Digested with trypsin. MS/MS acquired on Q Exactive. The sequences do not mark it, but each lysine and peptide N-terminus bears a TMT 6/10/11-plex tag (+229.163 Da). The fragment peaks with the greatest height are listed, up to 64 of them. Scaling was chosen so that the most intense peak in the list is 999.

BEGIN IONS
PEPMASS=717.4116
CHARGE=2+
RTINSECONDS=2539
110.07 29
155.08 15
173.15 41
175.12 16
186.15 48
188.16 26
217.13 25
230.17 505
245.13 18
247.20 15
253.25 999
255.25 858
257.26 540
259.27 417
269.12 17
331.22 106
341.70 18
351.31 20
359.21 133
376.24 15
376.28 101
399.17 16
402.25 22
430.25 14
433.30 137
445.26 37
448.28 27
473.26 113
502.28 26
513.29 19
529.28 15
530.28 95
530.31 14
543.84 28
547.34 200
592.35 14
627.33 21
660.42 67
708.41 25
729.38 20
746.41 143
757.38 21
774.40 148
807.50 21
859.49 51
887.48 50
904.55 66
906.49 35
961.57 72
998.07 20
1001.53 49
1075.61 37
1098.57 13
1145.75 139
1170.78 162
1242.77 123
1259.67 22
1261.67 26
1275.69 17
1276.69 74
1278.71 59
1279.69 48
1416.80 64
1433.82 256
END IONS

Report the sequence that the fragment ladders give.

Since the precursor at m/z 717.4116 has charge 2+, its neutral mass is 1432.809 Da.

Beginning at water plus a proton (19.018), read the y ions from the C-terminus:
y1 376.28: +357.26 = K(+229.16)
y2 433.30: +57.02 = G
y3 547.34: +114.04 = N
y4 660.42: +113.08 = L/I
y5 807.50: +147.08 = F
y6 904.55: +97.05 = P
y7 961.57: +57.02 = G
y8 1075.61: +114.04 = N
MH+ - last y ion: 358.21 = E with the terminal +229.16

Here is the b series, read from the N-terminus and starting from a proton (1.007):
b1 359.21: +358.20 = E with the terminal +229.16
b2 473.26: +114.05 = N
b3 530.28: +57.02 = G
b4 627.33: +97.05 = P
b5 774.40: +147.07 = F
b6 887.48: +113.08 = L/I
b7 1001.53: +114.05 = N
From the last b ion up to MH+ less water: 414.28 = a gap, perhaps G + K(+229.16)

The match is the peptide ENGPFINGK. Its calculated mass is 1432.808 Da. These steps cannot tell L from I.

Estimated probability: 99%
Fragment ions: tag ion = 230.17, internal-NGP = 269.12, a(1) = 331.22, b(1) = 359.21, y(1) = 376.28, y(2) = 433.30, a(2) = 445.26, b(2) = 473.26, a(3) = 502.28, internal-PFING = 529.28, b(3) = 530.28, y(3)-NH3 = 530.31, y(3) = 547.34, b(4) = 627.33, y(4) = 660.42, a(5) = 746.41, b(5)-NH3 = 757.38, b(5) = 774.40, y(5) = 807.50, a(6) = 859.49, b(6) = 887.48, y(6) = 904.55, y(7) = 961.57, b(7) = 1001.53, y(8) = 1075.61, parent = 1433.82